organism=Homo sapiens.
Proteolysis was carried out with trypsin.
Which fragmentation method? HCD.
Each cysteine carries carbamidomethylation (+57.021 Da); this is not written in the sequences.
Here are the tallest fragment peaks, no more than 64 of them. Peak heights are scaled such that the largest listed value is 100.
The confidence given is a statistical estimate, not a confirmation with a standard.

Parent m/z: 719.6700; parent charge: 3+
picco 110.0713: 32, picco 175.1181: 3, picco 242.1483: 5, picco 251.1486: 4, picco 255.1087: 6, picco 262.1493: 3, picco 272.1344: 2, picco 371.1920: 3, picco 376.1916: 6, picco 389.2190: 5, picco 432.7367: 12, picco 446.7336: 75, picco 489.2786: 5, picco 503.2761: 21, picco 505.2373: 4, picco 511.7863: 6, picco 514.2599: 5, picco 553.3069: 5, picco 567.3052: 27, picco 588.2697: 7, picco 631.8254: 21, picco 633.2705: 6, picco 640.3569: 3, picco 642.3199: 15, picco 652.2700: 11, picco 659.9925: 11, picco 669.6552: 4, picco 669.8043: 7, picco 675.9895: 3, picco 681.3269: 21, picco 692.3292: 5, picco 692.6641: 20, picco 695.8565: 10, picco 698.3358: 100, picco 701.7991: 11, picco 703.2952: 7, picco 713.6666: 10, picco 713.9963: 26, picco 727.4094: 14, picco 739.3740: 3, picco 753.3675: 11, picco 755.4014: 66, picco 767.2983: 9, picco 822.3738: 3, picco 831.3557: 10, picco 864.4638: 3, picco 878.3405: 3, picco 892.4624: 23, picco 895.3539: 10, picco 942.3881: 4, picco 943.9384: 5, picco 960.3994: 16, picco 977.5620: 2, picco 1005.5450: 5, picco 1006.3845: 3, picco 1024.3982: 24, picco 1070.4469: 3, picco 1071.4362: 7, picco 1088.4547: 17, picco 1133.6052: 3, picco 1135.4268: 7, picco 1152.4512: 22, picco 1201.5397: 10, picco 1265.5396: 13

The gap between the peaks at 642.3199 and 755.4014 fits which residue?
It works out to 113.0815, which fits leucine or isoleucine (L/I) (residue mass 113.0841).

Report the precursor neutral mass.
The m/z less the proton mass (1.00728), all multiplied by 3, is 2155.988 Da.

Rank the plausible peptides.
DRLEGAIHLQEQDM(ox)ENSR
Reliability: 99%
Other contenders: none close

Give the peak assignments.
110.0713 imm H, 175.1181 y1, 242.1483 int. LQ, 251.1486 int. IH, 255.1087 b2-NH3, 262.1493 y2, 272.1344 b2, 371.1920 int. LQE, 376.1916 y3, 446.7336 b8^2, 503.2761 b9^2, 505.2373 y4, 514.2599 b4, 567.3052 b10^2, 588.2697 y5-CH4SO, 631.8254 b11^2, 633.2705 y10^2, 642.3199 b6, 652.2700 y5, 669.8043 y11-CH4SO^2, 681.3269 y17^3, 695.8565 b12^2, 698.3358 precursor-CH4SO^3, 701.7991 y11^2, 703.2952 y6-CH4SO, 713.6666 precursor-H2O^3, 713.9963 precursor-NH3^3, 727.4094 a7, 753.3675 b13^2, 755.4014 b7, 767.2983 y6, 822.3738 y14^2, 831.3557 y7-CH4SO, 864.4638 a8, 892.4624 b8, 895.3539 y7, 960.3994 y8-CH4SO, 1005.5450 b9, 1006.3845 y8-H2O, 1024.3982 y8, 1088.4547 y9-CH4SO, 1133.6052 b10, 1135.4268 y9-NH3, 1152.4512 y9, 1201.5397 y10-CH4SO, 1265.5396 y10